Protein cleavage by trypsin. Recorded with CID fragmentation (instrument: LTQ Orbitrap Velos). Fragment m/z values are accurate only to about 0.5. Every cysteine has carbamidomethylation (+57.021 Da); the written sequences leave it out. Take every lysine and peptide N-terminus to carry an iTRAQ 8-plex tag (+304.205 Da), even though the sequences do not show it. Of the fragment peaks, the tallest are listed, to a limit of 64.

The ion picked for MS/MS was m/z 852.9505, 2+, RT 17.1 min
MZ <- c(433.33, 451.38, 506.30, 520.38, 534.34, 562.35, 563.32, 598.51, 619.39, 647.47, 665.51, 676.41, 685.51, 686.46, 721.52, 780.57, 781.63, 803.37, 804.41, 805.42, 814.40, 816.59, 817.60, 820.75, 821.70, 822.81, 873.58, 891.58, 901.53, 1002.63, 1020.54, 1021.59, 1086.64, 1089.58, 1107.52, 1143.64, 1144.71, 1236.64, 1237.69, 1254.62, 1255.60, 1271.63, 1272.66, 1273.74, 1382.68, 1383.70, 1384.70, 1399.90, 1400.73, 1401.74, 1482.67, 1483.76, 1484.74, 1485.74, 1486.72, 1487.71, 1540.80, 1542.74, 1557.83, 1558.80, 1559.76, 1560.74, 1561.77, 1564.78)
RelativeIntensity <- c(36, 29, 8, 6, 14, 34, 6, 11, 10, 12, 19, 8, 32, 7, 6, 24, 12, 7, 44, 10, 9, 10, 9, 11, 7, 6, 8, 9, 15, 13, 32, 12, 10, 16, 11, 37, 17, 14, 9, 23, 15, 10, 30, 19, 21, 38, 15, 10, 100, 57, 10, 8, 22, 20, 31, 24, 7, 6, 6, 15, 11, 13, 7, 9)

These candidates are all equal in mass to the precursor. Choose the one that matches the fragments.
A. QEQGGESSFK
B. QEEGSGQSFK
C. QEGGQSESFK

C, sequence QEGGQSESFK. b and y ion matches: 12 for A, 10 for B and 17 for C.

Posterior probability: 99%
Fragment annotation: 804.41: b5; 1143.64: y8; 433.33: b1; 562.35: b2; 685.51: y3; 1020.54: b7; 1272.66: y9; 451.38: y1; 1254.62: b9; 1273.74: y9 iso1; 1144.71: y8 iso1; 1089.58: b8-18; 901.53: y5; 1255.60: b9 iso1; 1236.64: b9-18; 534.34: a2; 1021.59: b7 iso1; 598.51: y2; 1107.52: b8; 1086.64: y7; 805.42: b5 iso1; 619.39: b3; 1237.69: b9-18 iso1; 814.40: y4; 891.58: b6; 676.41: b4; 506.30: y6-18^2; 686.46: y3 iso1; 563.32: b2 iso1